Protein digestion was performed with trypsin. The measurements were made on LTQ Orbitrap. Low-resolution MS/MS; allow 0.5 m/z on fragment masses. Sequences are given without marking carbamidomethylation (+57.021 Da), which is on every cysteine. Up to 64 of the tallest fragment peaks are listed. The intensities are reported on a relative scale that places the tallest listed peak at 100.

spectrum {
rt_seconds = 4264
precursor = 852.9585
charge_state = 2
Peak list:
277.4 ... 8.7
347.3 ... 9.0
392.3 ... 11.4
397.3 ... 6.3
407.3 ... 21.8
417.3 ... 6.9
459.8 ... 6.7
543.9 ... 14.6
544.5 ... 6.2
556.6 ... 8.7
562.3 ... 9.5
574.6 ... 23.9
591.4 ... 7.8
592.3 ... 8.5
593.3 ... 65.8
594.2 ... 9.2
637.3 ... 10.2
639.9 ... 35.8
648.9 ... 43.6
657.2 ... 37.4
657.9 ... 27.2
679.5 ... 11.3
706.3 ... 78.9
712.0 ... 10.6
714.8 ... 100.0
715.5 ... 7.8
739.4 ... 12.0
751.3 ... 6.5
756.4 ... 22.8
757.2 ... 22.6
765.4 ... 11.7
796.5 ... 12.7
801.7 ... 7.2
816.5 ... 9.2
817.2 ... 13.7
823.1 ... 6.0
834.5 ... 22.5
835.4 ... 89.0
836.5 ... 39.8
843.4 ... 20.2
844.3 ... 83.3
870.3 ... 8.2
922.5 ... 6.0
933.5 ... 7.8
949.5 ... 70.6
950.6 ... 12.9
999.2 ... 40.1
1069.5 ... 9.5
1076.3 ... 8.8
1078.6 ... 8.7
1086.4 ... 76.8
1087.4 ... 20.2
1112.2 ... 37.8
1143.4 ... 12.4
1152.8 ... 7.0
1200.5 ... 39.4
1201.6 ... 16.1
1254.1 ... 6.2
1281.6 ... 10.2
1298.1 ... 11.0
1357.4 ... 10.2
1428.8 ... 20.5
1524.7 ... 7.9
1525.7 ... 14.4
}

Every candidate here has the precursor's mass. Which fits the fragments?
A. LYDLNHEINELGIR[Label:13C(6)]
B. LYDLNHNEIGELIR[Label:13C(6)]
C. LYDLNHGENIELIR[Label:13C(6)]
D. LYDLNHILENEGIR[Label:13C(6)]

Final answer: B, LYDLNHNEIGELIR[Label:13C(6)].

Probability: 0.99
Annotation:
ion	m/z
b3	392.3
y3	407.3
y9^2	543.9
y5	593.3
y5 M+1	594.2
y11^2	657.2
y6	706.3
y12^2	714.8
b6-NH3	739.4
b6	756.4
y13^2	796.5
y7	835.4
y7 M+1	836.5
b7	870.3
y8	949.5
y8 M+1	950.6
b8	999.2
y9-NH3	1069.5
y9	1086.4
y9 M+1	1087.4
b9	1112.2
y10	1200.5
y10 M+1	1201.6
b11-NH3	1281.6
y12	1428.8
b13	1524.7